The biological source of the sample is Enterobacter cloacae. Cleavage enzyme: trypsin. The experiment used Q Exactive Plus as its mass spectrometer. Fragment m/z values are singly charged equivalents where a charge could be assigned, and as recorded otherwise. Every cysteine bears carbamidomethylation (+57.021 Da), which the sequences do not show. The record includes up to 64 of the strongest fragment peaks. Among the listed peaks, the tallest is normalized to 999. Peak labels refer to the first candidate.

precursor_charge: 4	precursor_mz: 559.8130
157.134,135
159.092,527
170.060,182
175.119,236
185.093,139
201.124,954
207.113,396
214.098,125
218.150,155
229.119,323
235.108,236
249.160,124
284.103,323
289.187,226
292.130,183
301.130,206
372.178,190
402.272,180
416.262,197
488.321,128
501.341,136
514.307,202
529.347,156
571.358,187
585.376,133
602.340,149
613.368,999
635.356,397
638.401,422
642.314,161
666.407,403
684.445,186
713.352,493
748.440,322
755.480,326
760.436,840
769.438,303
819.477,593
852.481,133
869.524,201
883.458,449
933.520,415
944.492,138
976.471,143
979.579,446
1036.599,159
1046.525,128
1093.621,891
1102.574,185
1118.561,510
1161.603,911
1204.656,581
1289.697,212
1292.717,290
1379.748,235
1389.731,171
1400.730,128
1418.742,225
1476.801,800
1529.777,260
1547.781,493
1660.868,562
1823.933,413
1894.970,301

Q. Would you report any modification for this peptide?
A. The answer is no.

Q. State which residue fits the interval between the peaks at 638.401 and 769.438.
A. A difference of 131.037 is observed; it matches methionine (M), residue mass 131.040.

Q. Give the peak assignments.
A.
218.150 y2
289.187 y3
402.272 y4
501.341 y5
638.401 y6
769.438 y7
979.579 y9
1036.599 y10
1093.621 y11
1292.717 y13
1379.748 y14
1476.801 y15
613.368 b6
760.436 b7
201.124 y2-NH3
1204.656 y12-NH3
585.376 a6

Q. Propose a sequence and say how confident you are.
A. KLNSAVFPSAQGGPLMHVIAAK
Match confidence: almost certain

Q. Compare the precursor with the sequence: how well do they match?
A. The computed m/z is 559.8122; the error is therefore +1.4 ppm.